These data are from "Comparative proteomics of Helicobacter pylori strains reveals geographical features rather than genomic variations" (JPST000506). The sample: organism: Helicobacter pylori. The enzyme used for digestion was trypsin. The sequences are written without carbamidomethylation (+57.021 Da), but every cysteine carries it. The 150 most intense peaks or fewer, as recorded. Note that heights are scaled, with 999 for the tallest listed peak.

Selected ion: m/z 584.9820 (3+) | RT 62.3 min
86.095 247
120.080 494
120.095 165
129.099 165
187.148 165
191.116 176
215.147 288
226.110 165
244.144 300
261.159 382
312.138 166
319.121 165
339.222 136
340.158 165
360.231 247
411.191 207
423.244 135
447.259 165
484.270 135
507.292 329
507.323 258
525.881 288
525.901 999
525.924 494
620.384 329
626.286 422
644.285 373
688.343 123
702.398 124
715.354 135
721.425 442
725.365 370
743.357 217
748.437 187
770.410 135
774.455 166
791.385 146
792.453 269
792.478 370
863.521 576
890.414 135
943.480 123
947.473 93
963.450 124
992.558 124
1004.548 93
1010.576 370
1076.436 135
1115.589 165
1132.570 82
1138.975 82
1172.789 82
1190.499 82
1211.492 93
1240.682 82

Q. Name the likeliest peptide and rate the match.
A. EEVASAGVFAATIFVNK [99%]

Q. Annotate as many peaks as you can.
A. 120.08 Imm-F, 721.43 y6, 626.29 b7-H2O, 261.16 y2, 644.29 b7, 1010.58 y9, 507.29 y4, 620.38 y5, 792.45 y7, 86.10 Imm-L/I, 360.23 y3, 743.36 b8, 411.19 b4-H2O, 774.46 y7-H2O, 423.24 y8-H2O++, 890.41 b9, 992.56 y9-H2O